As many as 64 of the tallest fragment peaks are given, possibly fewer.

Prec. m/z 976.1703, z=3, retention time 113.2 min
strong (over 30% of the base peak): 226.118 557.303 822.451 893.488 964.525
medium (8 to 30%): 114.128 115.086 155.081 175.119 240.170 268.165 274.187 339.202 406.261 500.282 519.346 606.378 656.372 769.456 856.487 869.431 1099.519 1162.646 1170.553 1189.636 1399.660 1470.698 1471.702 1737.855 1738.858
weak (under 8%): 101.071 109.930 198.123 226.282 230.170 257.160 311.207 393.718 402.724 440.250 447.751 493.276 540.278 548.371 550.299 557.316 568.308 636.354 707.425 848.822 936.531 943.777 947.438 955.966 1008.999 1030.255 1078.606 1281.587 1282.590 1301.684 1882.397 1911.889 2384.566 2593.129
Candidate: (tmtpro)-TLSTDAAPQPGLATQAY(ph)SLVGPEVR
Conf.: very strong
Modifications: a TMTpro tag on the N-terminus and phosphorylation on Y17; Chemical formula: C119[13C]7H206N31[15N]2O44P; Precursor error: +2.8 ppm; From protein: CXADR-like membrane protein (CLMP, Q9H6B4); Neutral mass: 2925.489 Da
Matched peaks:
* 175.119 = y1 +R
* 274.187 = y2 +V
* 500.282 = y4 +PE
* 557.303 = y5 +G
* 656.372 = y6 +V
* 769.456 = y7 +L
* 856.487 = y8 +S
* 1099.519 = y9 +Y(ph)
* 1170.553 = y10 +A
* 1399.660 = y12 +TQ
* 1470.698 = y13 +A
* 1737.855 = y16 +PGL
* 869.431 = y16 2+
* 406.261 = b1 +(tmtpro)-T
* 519.346 = b2 +L
* 606.378 = b3 +S
* 707.425 = b4 +T
* 822.451 = b5 +D
* 893.488 = b6 +A
* 964.525 = b7 +A
* 1189.636 = b9 +PQ
* 257.160 = y2-NH3
* 540.278 = y5-NH3
* 1281.587 = y11-NH3
* 1008.999 = y19-NH3 2+
* 936.531 = a7
* 155.081 = internal PG
* 198.123 = internal PQ-CO
* 226.118 = internal PQ
* 268.165 = internal PGL
* 339.202 = internal PGLA
* 440.250 = internal PGLAT
* 493.276 = internal PQPGL
* 568.308 = internal PGLATQ
* 101.071 = Q immonium
* 1282.590 = y11-NH3 13C
* 1471.702 = y13 13C
* 1738.858 = y16 13C

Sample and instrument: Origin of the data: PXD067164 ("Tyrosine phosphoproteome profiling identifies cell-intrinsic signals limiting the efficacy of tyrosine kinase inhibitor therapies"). Sample source (organism): Homo sapiens. The sample: material: cultured cancer cells; medium: RPMI-1640 with 10% FBS; extract: phosphotyrosine peptide immunoprecipitation then Fe-NTA enrichment. Enzymatic digestion was performed using trypsin. The spectra come from Orbitrap Exploris 480, and fragmentation was by HCD.